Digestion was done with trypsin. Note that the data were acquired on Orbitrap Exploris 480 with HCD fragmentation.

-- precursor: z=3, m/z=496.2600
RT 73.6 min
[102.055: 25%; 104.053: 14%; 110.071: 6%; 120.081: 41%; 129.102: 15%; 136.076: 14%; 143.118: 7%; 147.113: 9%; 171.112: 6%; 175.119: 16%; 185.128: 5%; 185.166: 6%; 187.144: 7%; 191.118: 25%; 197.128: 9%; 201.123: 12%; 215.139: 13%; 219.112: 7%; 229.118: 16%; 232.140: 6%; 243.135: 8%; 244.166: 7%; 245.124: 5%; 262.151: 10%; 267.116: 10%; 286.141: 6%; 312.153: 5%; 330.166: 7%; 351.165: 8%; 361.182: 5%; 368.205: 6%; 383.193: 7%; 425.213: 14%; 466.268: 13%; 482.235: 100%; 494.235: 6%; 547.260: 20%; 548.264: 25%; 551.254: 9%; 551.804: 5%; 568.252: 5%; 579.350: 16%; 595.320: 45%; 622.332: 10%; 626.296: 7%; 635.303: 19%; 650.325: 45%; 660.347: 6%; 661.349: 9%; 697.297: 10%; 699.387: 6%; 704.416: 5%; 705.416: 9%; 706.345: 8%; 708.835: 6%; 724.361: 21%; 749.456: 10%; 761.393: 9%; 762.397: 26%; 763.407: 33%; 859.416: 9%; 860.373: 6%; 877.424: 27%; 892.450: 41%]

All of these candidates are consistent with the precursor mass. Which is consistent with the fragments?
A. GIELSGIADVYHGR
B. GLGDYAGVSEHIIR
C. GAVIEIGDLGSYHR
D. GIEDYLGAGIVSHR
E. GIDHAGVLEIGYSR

Choose E, GIDHAGVLEIGYSR.

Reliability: confident, 99%
Ion assignments: imm. E (102.055) | imm. H (110.071) | imm. Y (136.076) | a2 (143.118) | b2 (171.112) | y1 (175.119) | internal-LE-CO (215.139) | internal-LE (243.135) | y2-NH3 (245.124) | y2 (262.151) | b3 (286.141) | y3 (425.213) | y4 (482.235) | b5 (494.235) | b6 (551.254) | y5 (595.320) | a7 (622.332) | b7 (650.325) | y6-H2O (706.345) | y6 (724.361) | b8 (763.407) | b9 (892.450)
Likely also present: IDTLWEGR/2 at m/z 495.25, with b2 (229.118) | y2 (232.140) | b3 (330.166) | y3 (361.182) | y4 (547.260) | y5 (660.347) | y6 (761.393)